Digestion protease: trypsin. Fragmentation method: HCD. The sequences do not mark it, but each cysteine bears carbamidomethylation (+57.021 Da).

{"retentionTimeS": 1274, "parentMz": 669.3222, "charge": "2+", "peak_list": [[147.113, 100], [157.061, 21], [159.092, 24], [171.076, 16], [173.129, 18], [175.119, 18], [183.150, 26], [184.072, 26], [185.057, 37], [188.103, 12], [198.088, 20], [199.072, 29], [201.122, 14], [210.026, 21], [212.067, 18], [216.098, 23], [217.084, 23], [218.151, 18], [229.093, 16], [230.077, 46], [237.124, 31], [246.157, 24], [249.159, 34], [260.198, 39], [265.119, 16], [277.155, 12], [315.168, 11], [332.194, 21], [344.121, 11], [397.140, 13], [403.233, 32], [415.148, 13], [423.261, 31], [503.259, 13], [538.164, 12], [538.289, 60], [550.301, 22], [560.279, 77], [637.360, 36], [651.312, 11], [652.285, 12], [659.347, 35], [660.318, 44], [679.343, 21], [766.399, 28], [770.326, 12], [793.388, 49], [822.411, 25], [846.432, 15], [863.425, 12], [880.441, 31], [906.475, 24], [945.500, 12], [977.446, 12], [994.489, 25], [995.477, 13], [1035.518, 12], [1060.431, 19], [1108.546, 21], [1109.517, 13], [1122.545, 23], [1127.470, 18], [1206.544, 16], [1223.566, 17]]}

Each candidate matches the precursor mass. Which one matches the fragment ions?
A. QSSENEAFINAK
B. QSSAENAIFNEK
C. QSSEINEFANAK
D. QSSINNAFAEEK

C. Tally of matched b and y ions: 7 for A, 4 for B, 11 for C and 4 for D.

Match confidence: 0.99
Ions assigned:
mz,ion
147.113,y1
188.103,a2
198.088,b2-H2O
199.072,b2-NH3
201.122,y2-NH3
216.098,b2
218.151,y2
315.168,y3-NH3
332.194,y3
403.233,y4
415.148,b4-NH3
550.301,y5
660.318,p-H2O 2+
679.343,y6
770.326,b7-H2O
793.388,y7
906.475,y8
1035.518,y9
1122.545,y10